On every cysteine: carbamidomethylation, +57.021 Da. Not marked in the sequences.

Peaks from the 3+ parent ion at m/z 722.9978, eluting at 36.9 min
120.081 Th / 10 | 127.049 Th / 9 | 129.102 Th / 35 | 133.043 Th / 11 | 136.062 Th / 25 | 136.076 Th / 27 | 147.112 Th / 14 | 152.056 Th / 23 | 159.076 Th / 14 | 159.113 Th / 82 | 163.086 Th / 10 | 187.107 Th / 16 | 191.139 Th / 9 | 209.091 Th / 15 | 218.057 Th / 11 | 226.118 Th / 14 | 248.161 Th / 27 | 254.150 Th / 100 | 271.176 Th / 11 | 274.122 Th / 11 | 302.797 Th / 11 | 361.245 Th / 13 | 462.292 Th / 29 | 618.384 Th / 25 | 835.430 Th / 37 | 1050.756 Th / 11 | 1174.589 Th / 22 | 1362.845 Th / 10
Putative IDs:
1. SVGDNCDVAATGNAGCGVTITK - 90%
PTMs: only the fixed ones
Molecular formula: C85H143N27O35S2
Theoretical neutral mass: 2165.9681 Da
Precursor error: +1.6 ppm
Intensity explained: 52%
Observed mass: 2165.972 Da
Ion assignments: y1 at 147.11; y2 at 248.16; y3 at 361.25; y4 at 462.29; y6 at 618.38; y8 at 835.43; b2 at 187.11; y1-H2O at 129.10; b3-H2O at 226.12; a2 at 159.11; TG internal at 159.08; GC internal at 218.06; immonium C(cam) at 133.04

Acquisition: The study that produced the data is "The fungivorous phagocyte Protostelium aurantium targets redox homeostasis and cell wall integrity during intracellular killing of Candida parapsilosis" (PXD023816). The study covers Lodderomyces parapsilosis and Planoprotostelium fungivorum. Recorded for this sample: material: amoeba trophozoite cytoplasmic granules; medium: 2 mM phosphate buffer with Candida parapsilosis as food; extract: 2% acetic acid extract of membrane pellet, 10 kDa concentrated. Digestion protease: trypsin. Spectrometer: Q Exactive HF.